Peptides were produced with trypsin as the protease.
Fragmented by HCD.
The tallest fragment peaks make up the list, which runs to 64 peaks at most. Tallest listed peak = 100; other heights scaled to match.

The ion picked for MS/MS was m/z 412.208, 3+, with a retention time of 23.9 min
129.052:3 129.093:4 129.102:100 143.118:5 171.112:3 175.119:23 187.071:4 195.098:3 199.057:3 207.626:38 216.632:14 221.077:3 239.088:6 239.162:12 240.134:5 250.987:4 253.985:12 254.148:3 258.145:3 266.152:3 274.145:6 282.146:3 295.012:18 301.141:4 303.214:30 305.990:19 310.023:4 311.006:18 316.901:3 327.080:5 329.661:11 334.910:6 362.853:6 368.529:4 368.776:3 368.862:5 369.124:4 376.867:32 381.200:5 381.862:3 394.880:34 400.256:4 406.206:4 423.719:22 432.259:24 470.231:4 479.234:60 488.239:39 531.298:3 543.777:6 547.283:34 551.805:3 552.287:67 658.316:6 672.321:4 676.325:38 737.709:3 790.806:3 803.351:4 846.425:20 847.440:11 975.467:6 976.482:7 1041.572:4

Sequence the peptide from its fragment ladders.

Since the precursor at m/z 412.208 has charge 3+, its neutral mass is 1233.602 Da.

Here is the y series, read from the C-terminus and starting from water plus a proton (19.018):
y1 175.119: +156.101 = R
y2 303.214: +128.095 = K
y3 432.259: +129.045 = E
y4 547.283: +115.024 = D
y5 676.325: +129.042 = E
y7 846.425: +170.100 = a gap consistent with A + V, or G + L/I
y8 975.467: +129.042 = E
Last y ion to MH+: 259.14 = a gap consistent with K + M

These steps get as far as <259.14>E<170.100>EDEKR, leaving the gaps open.

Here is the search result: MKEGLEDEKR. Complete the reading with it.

MK weighs 259.135, for the gap of 259.14.
GL weighs 170.106, for the gap of 170.100.
Calculated mass 1233.602 Da; observed 1233.602 Da.

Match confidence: confident, 99%
Peak labels: int. GL-CO = 143.118 | int. GL = 171.112 | y1+ = 175.119 | int. EG = 187.071 | b3++ = 195.098 | y3-H2O++ = 207.626 | y3++ = 216.632 | int. KE-H2O = 240.134 | int. KE = 258.145 | y4++ = 274.145 | y2+ = 303.214 | y5-H2O++ = 329.661 | y9+++ = 368.529 | precursor-H2O+++ = 406.206 | y7++ = 423.719 | y3+ = 432.259 | y8-H2O++ = 479.234 | y8++ = 488.239 | y9-NH3++ = 543.777 | y4+ = 547.283 | y9++ = 552.287 | y5-H2O+ = 658.316 | y5+ = 676.325 | y7+ = 846.425 | y8+ = 975.467